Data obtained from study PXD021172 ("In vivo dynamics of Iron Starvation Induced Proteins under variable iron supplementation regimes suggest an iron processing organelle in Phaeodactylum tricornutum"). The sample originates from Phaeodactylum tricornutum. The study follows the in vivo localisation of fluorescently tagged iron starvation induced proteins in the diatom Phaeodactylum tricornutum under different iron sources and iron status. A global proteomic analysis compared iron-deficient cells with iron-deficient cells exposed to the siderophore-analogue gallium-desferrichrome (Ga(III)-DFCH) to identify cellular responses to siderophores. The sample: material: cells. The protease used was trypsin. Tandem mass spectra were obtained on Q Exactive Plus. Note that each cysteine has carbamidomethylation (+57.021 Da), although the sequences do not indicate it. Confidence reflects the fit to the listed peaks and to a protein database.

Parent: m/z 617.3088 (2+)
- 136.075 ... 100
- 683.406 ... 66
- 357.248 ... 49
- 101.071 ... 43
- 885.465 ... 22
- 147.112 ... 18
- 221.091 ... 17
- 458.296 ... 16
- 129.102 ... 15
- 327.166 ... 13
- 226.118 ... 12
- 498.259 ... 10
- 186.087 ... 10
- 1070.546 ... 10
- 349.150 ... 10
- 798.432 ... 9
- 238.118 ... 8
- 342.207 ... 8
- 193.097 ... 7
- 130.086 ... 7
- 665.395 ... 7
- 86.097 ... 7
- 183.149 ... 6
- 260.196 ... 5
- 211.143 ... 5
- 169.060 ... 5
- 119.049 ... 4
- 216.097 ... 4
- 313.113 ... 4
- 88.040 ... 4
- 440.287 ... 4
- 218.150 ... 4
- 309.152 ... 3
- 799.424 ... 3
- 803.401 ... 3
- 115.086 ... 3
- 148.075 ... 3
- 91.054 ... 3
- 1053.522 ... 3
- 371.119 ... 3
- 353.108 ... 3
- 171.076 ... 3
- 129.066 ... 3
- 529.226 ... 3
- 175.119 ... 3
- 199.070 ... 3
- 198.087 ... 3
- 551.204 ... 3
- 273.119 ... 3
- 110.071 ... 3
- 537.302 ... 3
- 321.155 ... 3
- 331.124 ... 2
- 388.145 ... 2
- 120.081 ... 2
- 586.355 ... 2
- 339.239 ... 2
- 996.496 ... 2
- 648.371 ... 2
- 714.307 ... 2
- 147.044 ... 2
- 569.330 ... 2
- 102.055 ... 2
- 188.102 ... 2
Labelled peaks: L/I immonium 86.097, D immonium 88.040, Q immonium 101.071, y1-H2O 129.102, y1-NH3 130.086, Y immonium 136.075, y1 147.112, PL-CO internal 183.149, GQ internal 186.087, QS-CO internal 188.102, a2 193.097, QS-H2O internal 198.087, PL internal 211.143, QS internal 216.097, b2 221.091, PQ internal 226.118, y2 260.196, GQS internal 273.119, PQT-H2O internal 309.152, QSD-H2O internal 313.113, a3 321.155, PQT internal 327.166, QSD internal 331.124, y3-H2O 339.239, y6 2+ 342.207, b3 349.150, y3 357.248, GQSD internal 388.145, y4-H2O 440.287, y4 458.296, y9-H2O 2+ 498.259, PQTPL internal 537.302, b5 551.204, y5-NH3 569.330, y5 586.355, y6-H2O 665.395, y6 683.406, y7 798.432, y8 885.465, y9-NH3 996.496, y10-NH3 1053.522, y10 1070.546
Interpretation: YGQSDPQTPLK
P(correct): 99%
Chemical formula: C54H84N14O19
Theoretical neutral mass: 1232.6037 Da
Bond coverage: 10 of 10
Observed mass: 1232.603 Da
Residues whose order the peaks leave open: none